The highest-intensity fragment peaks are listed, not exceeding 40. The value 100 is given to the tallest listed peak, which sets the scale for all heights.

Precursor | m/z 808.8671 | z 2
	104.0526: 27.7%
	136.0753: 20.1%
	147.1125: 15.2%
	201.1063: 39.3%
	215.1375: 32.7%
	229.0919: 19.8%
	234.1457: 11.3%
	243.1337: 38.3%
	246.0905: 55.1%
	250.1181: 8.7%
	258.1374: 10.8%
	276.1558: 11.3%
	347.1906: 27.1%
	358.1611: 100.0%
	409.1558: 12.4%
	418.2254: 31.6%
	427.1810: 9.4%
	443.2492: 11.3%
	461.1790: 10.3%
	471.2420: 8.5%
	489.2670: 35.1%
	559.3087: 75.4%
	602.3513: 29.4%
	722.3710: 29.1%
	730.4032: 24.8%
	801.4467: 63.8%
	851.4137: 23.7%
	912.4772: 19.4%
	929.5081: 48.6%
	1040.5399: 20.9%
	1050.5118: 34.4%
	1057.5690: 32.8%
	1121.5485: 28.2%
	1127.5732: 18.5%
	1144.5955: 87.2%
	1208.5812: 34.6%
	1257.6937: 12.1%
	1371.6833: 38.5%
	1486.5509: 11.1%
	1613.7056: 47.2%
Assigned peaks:
147.1125  y1
234.1457  y2
559.3087  y5
722.3710  y6
851.4137  y7
1050.5118  y9
1121.5485  y10
1208.5812  y11
246.0905  b2
409.1558  b3
104.0526  imm. M
136.0753  imm. Y
ID: MNYSAAQEYPDLSK (near certain, 99%)
Modifications: none | Elemental formula: C70H105N17O25S | Intensity explained: 30% | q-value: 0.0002 | Protein match: creatine kinase (CKB, A0AAD8CGR3) | Location: 12-25 | Measured neutral mass: 1615.720 Da
Likely co-fragmented peptide: IEDLSQQAQLAAAEK (2+, m/z 807.92): b2 243.1337, y2 276.1558, y3 347.1906, b3 358.1611, b4 471.2420, y5 489.2670, y6 602.3513, y8 801.4467, y9 929.5081, y10 1057.5690, y11 1144.5955

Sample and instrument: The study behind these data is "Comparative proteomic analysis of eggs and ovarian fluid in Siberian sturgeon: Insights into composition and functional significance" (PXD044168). Derived from Acipenser baerii. Protease used: trypsin. Source instrument: Orbitrap Exploris 480.